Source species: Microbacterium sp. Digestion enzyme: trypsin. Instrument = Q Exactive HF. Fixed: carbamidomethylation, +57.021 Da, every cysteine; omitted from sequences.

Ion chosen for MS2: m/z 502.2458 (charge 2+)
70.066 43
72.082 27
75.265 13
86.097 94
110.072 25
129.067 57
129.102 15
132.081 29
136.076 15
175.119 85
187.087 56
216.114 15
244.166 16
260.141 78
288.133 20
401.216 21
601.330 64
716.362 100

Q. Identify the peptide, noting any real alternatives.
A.
1. TWDSLPER	near certain

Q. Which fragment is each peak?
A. 175.119 [y1], 401.216 [y3], 601.330 [y5], 716.362 [y6], 288.133 [b2], 260.141 [a2], 70.066 [imm P], 86.097 [imm L/I]